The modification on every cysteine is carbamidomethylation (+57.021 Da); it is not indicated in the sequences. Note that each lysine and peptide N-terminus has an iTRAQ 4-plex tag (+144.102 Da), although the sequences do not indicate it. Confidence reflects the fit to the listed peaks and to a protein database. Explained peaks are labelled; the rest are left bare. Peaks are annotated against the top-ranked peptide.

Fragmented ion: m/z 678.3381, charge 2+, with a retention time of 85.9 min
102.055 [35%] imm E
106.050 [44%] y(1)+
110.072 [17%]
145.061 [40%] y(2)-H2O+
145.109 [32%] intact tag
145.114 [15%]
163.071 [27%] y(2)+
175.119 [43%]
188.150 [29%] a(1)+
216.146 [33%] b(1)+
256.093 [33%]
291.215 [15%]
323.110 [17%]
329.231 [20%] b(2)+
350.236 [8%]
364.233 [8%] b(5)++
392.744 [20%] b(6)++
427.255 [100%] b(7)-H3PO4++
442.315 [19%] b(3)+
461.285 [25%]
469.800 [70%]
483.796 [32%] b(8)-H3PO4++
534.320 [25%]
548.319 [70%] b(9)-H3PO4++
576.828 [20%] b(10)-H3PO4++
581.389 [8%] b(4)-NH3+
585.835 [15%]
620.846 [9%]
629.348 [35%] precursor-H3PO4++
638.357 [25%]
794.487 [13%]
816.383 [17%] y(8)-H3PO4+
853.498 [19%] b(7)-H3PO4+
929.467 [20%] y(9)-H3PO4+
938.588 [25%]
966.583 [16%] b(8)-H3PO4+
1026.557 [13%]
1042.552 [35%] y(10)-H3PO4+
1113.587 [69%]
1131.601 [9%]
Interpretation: AIIREGS(ph)LEGS (confidence 99%)
Modified residues: phosphorylation on S7; Chemical formula: C51[13C]3H95N15[15N]O22P; Error: +0.1 ppm; Matched intensity: 61%; Cleavages seen: 7 of 10; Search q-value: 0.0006; Species: Mus musculus; Neutral mass: 1354.662 Da; Order not fixed by the main ion series: R4-E5, S7-E9

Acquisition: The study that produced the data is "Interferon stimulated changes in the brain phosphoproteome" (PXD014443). The biological source of the sample is Mus musculus. Sample conditions: material: primary astrocytes; extract: singly phosphorylated peptides; fraction: 2. Enzyme: trypsin. Analysis was carried out on Q Exactive.